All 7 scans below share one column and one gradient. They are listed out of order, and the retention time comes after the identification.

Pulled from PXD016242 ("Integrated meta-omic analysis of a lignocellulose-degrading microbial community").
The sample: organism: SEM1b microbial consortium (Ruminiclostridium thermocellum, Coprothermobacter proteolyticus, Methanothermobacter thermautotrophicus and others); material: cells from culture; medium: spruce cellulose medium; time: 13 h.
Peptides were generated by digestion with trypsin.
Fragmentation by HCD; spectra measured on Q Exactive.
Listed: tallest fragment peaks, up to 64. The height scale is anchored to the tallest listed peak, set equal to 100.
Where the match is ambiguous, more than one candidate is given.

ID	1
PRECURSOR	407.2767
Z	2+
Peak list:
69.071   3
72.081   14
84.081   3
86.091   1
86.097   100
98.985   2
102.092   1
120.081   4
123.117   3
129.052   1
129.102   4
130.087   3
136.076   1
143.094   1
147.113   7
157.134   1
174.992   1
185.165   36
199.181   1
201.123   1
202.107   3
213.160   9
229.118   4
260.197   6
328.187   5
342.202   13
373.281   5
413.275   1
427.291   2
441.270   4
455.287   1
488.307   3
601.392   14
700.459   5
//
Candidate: IVLDLIK 98%
Fragment matches: 147.113 is y1 +K | 260.197 is y2 +I | 373.281 is y3 +L | 488.307 is y4 +D | 601.392 is y5 +L | 700.459 is y6 +V | 213.160 is b2 +IV | 441.270 is b4 +LD | 129.102 is y1-H2O | 130.087 is y1-NH3 | 185.165 is a2 | 413.275 is a4 | 201.123 is LD-CO internal | 229.118 is LD internal | 328.187 is VLD internal | 342.202 is LDL internal | 455.287 is LDLI internal | 72.081 is imm. V | 84.081 is imm. K-NH3 | 86.097 is imm. L/I
Eluted at 32.5 min

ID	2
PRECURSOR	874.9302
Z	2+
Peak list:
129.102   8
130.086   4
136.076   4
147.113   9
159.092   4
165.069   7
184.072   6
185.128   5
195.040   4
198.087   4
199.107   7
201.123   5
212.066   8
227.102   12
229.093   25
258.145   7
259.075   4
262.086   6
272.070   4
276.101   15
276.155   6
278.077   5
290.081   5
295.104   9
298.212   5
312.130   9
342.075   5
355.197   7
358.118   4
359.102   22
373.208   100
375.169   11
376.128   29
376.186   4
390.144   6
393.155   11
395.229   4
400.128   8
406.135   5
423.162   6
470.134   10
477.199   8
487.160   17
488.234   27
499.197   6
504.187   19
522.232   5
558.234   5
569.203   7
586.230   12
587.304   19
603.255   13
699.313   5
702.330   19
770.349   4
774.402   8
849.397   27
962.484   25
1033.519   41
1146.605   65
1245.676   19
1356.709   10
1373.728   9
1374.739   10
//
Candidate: NNM[Oxidation]QVLALFDVDPEK 99%
Fragment matches: 147.113 is y1 +K | 276.155 is y2 +E | 373.208 is y3 +P | 488.234 is y4 +D | 587.304 is y5 +V | 702.330 is y6 +D | 849.397 is y7 +F | 962.484 is y8 +L | 1033.519 is y9 +A | 1146.605 is y10 +L | 1245.676 is y11 +V | 1373.728 is y12 +Q | 229.093 is b2 +NN | 376.128 is b3 +M[Oxidation] | 504.187 is b4 +Q | 603.255 is b5 +V | 129.102 is y1-H2O | 130.086 is y1-NH3 | 258.145 is y2-H2O | 355.197 is y3-H2O | 1356.709 is y12-NH3 | 212.066 is b2-NH3 | 312.130 is b3-CH4SO | 358.118 is b3-H2O | 359.102 is b3-NH3 | 487.160 is b4-NH3 | 586.230 is b5-NH3 | 699.313 is b6-NH3 | 770.349 is b7-NH3 | 185.128 is LA internal | 199.107 is PE-CO internal | 227.102 is PE internal | 262.086 is NM[Oxidation] internal | 276.101 is M[Oxidation]Q internal | 298.212 is LAL internal | 375.169 is M[Oxidation]QV internal | 376.186 is LFD internal | 390.144 is NM[Oxidation]Q internal | 477.199 is FDVD internal | 1374.739 is y12+i
Eluted at 43.1 min

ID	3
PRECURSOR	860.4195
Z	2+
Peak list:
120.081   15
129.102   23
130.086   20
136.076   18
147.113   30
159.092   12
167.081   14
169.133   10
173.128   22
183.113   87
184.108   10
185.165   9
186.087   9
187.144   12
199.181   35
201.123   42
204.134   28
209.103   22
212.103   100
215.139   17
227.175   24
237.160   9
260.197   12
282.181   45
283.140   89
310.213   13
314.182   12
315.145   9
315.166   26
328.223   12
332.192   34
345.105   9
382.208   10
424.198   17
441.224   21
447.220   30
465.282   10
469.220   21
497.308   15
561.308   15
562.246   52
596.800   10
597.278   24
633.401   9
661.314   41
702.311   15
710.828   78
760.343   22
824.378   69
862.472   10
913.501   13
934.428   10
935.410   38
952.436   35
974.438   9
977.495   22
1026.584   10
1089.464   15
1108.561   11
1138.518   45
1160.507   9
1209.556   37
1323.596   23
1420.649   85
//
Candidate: VTVPNAWQYVDDQGK 99%
Fragment matches: 147.113 is y1 +K | 204.134 is y2 +G | 332.192 is y3 +Q | 447.220 is y4 +D | 562.246 is y5 +D | 661.314 is y6 +V | 824.378 is y7 +Y | 952.436 is y8 +Q | 1138.518 is y9 +W | 1209.556 is y10 +A | 1323.596 is y11 +N | 1420.649 is y12 +P | 710.828 is y12²⁺ | 201.123 is b2 +VT | 129.102 is y1-H2O | 130.086 is y1-NH3 | 314.182 is y3-H2O | 315.166 is y3-NH3 | 934.428 is y8-H2O | 935.410 is y8-NH3 | 702.311 is y12-NH3²⁺ | 183.113 is b2-H2O | 282.181 is b3-H2O | 173.128 is a2 | 184.108 is PN-CO internal | 186.087 is NA internal | 212.103 is PN internal | 283.140 is PNA internal | 315.145 is WQ internal | 382.208 is VPNA internal | 469.220 is PNAW internal | 597.278 is PNAWQ internal | 760.343 is PNAWQY internal | 136.076 is imm. Y | 159.092 is imm. W
Eluted at 33.1 min

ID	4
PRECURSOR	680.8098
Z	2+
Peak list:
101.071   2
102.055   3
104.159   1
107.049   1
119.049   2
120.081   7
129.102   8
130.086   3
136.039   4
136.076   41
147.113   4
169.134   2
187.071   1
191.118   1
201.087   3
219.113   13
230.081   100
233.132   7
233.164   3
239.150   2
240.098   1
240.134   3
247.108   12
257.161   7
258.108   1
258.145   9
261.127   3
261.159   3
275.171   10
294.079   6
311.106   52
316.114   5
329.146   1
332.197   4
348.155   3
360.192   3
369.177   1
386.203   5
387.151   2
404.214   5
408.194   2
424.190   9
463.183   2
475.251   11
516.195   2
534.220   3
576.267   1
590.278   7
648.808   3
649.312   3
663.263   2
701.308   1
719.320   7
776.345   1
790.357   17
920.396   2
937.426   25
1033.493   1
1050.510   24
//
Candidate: YM[Oxidation]IFAEDAEQK 99%
Fragment matches: 147.113 is y1 +K | 275.171 is y2 +Q | 404.214 is y3 +E | 475.251 is y4 +A | 590.278 is y5 +D | 719.320 is y6 +E | 790.357 is y7 +A | 937.426 is y8 +F | 1050.510 is y9 +I | 311.106 is b2 +YM[Oxidation] | 424.190 is b3 +I | 129.102 is y1-H2O | 130.086 is y1-NH3 | 257.161 is y2-H2O | 258.145 is y2-NH3 | 386.203 is y3-H2O | 701.308 is y6-H2O | 920.396 is y8-NH3 | 1033.493 is y9-NH3 | 247.108 is b2-CH4SO | 360.192 is b3-CH4SO | 648.808 is parent-CH4SO²⁺ | 187.071 is DA internal | 191.118 is FA-CO internal | 201.087 is AE internal | 219.113 is FA internal | 233.132 is M[Oxidation]I-CO internal | 233.164 is IF-CO internal | 240.098 is EQ-H2O internal | 258.108 is EQ internal | 261.127 is M[Oxidation]I internal | 261.159 is IF internal | 316.114 is AED internal | 329.146 is AEQ internal | 332.197 is IFA internal | 348.155 is FAE internal | 387.151 is AEDA internal | 408.194 is M[Oxidation]IF internal | 463.183 is FAED internal | 101.071 is imm. Q | 102.055 is imm. E | 120.081 is imm. F | 136.076 is imm. Y | 649.312 is parent-CH4SO²⁺+i
Eluted at 20.3 min

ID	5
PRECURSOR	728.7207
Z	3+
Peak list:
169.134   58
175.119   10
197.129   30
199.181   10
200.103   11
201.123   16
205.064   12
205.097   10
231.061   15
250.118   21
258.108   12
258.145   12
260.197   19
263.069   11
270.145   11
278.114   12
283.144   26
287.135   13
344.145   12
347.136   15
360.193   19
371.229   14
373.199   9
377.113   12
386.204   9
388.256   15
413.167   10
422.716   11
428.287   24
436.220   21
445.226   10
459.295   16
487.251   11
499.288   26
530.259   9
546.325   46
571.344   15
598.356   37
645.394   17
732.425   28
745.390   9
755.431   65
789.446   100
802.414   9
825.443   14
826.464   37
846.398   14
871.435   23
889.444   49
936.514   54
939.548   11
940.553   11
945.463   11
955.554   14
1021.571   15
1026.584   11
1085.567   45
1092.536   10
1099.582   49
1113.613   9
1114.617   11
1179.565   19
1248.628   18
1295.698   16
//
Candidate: KADAIVM[Oxidation]GSPVYFGSVSAQLK 99%
Fragment matches: 260.197 is y2 +LK | 388.256 is y3 +Q | 459.295 is y4 +A | 546.325 is y5 +S | 645.394 is y6 +V | 732.425 is y7 +S | 789.446 is y8 +G | 936.514 is y9 +F | 1099.582 is y10 +Y | 1295.698 is y12 +PV | 386.204 is b4 | 499.288 is b5 +I | 598.356 is b6 +V | 745.390 is b7 +M[Oxidation] | 373.199 is b7²⁺ | 802.414 is b8 +G | 889.444 is b9 +S | 445.226 is b9²⁺ | 1085.567 is b11 +PV | 1248.628 is b12 +Y | 371.229 is y3-NH3 | 825.443 is b9-CH4SO | 871.435 is b9-H2O | 436.220 is b9-H2O²⁺ | 1021.571 is b11-CH4SO | 169.134 is PV-CO internal | 197.129 is PV internal | 200.103 is AQ internal | 205.064 is M[Oxidation]G internal | 205.097 is FG internal | 258.108 is ADA internal | 258.145 is VSA internal | 287.135 is SAQ internal | 360.193 is IVM[Oxidation] internal
Eluted at 30.9 min

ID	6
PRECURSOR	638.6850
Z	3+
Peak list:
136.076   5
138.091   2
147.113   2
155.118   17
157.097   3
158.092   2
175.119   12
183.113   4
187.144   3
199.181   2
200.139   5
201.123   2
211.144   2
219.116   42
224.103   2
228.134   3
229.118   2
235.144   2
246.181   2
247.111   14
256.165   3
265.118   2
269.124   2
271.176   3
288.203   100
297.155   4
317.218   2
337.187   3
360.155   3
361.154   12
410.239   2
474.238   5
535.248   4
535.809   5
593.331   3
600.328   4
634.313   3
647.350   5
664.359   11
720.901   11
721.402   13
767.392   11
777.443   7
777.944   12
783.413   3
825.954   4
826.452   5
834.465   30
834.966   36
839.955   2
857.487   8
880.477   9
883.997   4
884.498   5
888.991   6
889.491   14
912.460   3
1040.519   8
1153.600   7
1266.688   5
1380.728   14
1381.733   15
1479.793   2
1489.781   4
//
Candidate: M[Oxidation]VNLIQEGRPLPFDIR 90%
Fragment matches: 175.119 is y1 +R | 288.203 is y2 +I | 647.350 is y5 +PFD | 857.487 is y7 +PL | 535.809 is y9²⁺ +GR | 600.328 is y10²⁺ +E | 664.359 is y11²⁺ +Q | 720.901 is y12²⁺ +I | 777.443 is y13²⁺ +L | 834.465 is y14²⁺ +N | 883.997 is y15²⁺ +V | 247.111 is b2 +M[Oxidation]V | 361.154 is b3 +N | 474.238 is b4 +L | 158.092 is y1-NH3 | 271.176 is y2-NH3 | 825.954 is y14-NH3²⁺ | 183.113 is b2-CH4SO | 297.155 is b3-CH4SO | 410.239 is b4-CH4SO | 1040.519 is b9-NH3 | 219.116 is a2 | 200.139 is NL-CO internal | 201.123 is DI-CO internal | 211.144 is PL internal | 228.134 is NL internal | 229.118 is DI internal | 360.155 is PFD internal | 721.402 is y12²⁺+i | 777.944 is y13²⁺+i | 826.452 is y14-NH3²⁺+i | 834.966 is y14²⁺+i | 884.498 is y15²⁺+i
Eluted at 34.9 min

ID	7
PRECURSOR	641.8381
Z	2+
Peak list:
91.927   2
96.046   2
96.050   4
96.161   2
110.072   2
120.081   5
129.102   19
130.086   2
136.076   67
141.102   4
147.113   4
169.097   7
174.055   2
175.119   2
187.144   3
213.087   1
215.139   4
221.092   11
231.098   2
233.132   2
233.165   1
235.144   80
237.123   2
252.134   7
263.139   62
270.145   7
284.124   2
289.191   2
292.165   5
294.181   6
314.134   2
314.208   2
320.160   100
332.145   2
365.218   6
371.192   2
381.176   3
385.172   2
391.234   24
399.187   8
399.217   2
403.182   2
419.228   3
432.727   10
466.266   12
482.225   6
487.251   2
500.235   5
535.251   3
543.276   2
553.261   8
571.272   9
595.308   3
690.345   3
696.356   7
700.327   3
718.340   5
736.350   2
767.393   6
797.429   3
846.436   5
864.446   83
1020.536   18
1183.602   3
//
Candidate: VYGVPATETAFK 99%
Fragment matches: 147.113 is y1 +K | 294.181 is y2 +F | 365.218 is y3 +A | 466.266 is y4 +T | 595.308 is y5 +E | 696.356 is y6 +T | 767.393 is y7 +A | 864.446 is y8 +P | 432.727 is y8²⁺ | 1020.536 is y10 +GV | 1183.602 is y11 +Y | 263.139 is b2 +VY | 320.160 is b3 +G | 419.228 is b4 +V | 129.102 is y1-H2O | 130.086 is y1-NH3 | 846.436 is y8-H2O | 235.144 is a2 | 292.165 is a3 | 391.234 is a4 | 141.102 is PA-CO internal | 169.097 is PA internal | 213.087 is TE-H2O internal | 221.092 is YG internal | 231.098 is TE internal | 252.134 is PAT-H2O internal | 270.145 is PAT internal | 314.134 is TET-H2O internal | 332.145 is TET internal | 399.187 is PATE internal | 403.182 is ATET internal | 500.235 is PATET internal | 571.272 is PATETA internal | 120.081 is imm. F | 136.076 is imm. Y
Eluted at 22.9 min